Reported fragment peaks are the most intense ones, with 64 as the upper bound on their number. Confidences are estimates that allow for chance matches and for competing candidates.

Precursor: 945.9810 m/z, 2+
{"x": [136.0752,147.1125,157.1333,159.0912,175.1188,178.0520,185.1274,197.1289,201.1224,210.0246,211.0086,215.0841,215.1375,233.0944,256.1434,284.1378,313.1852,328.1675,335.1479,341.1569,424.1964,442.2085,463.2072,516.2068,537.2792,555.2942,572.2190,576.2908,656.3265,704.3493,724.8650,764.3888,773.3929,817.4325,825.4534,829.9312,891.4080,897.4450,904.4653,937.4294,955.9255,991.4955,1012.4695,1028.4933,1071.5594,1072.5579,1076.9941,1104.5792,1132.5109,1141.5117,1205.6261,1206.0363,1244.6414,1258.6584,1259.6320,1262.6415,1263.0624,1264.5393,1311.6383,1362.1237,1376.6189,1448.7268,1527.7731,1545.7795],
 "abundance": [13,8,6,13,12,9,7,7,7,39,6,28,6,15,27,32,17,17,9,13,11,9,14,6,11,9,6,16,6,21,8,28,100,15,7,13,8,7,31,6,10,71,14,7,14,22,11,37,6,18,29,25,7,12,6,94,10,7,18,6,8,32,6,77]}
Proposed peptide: MTLPWGTLSSLQLQC(+57.02)R
Reliability: high, 99%
Mods: carbamidomethylation on C15
Bonds covered: 14 of 15
Order not shown by the fragments: M1-T2
Fragment ions:
  175.1188 y1+
  335.1479 y2+
  463.2072 y3+
  576.2908 y4+
  704.3493 y5+
  817.4325 y6+
  904.4653 y7+
  991.4955 y8+
  1104.5792 y9+
  1205.6261 y10+
  1262.6415 y11+
  1448.7268 y12+
  724.8650 y12++
  1545.7795 y13+
  773.3929 y13++
  829.9312 y14++
  233.0944 b2+
  1244.6414 y11-H2O+
  1527.7731 y13-H2O+
  764.3888 y13-H2O++
  215.0841 b2-H2O+
  328.1675 b3-H2O+
  197.1289 TL-H2O internal
  201.1224 LS internal
  215.1375 TL internal
  256.1434 PW-CO internal
  284.1378 PW internal
  341.1569 PWG internal
  442.2085 PWGT internal
  555.2942 PWGTL internal
  159.0912 imm W

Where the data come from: Organism(s): Mus musculus. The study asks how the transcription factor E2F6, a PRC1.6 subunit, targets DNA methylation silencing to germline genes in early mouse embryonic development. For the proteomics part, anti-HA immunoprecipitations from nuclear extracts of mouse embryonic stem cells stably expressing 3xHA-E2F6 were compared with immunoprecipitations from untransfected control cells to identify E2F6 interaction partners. Instrument for these spectra: Q Exactive Plus.